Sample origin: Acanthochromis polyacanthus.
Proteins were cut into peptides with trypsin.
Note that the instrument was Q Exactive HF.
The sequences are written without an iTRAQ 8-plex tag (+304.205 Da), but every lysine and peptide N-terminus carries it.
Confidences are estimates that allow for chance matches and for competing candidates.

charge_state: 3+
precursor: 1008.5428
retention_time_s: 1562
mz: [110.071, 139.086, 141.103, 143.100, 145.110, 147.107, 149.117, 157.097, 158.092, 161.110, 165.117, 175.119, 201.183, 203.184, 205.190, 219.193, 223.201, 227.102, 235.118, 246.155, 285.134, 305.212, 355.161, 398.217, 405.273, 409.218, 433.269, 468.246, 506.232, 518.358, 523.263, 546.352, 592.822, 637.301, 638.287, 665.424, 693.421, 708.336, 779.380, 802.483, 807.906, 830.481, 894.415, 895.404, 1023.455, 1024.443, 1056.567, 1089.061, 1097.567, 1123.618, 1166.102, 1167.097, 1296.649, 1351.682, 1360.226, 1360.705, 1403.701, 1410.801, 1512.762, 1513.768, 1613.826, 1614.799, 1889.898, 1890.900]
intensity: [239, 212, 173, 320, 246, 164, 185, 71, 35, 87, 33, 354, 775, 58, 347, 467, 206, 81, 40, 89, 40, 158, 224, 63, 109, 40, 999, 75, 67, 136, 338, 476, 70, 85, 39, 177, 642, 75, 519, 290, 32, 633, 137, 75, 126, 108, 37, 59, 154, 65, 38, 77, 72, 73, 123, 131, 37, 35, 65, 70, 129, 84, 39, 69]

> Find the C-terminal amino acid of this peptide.
Arginine (R).

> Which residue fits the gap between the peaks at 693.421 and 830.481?
It works out to 137.060, which fits histidine (H) (residue mass 137.059).

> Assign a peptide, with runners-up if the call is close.
1. QLFHPEQLITGKEDAANNYAR (confidence 0.99)

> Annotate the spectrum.
433.27: b1
693.42: b3
830.48: b4
779.38: y7
546.35: b2
175.12: y1
523.26: y4
802.48: a4
110.07: imm H
355.16: PEQ internal
665.42: a3
305.21: intact tag
1097.57: y17++
894.42: y8
518.36: a2
1613.83: y12
1023.46: y9
405.27: a1
246.16: y2
637.30: y5
227.10: PE internal
708.34: y6
468.25: PEQL internal
592.82: b7++
1513.77: y11 iso1
506.23: y4-NH3
1512.76: y11
398.22: LFH internal
1089.06: y17-NH3++
285.13: FH internal
409.22: y3
235.12: HP internal
1166.10: y18++
1056.57: b6
1410.80: b9
158.09: y1-NH3

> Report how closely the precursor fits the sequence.
The m/z calculates to 1008.5435, so the error is -0.7 ppm.

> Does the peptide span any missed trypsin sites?
Missed sites: 1, after K12.

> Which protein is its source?
Tubulin alpha chain (A0A3Q1I1N3), residues 100 to 120 (shared; other genes: 8).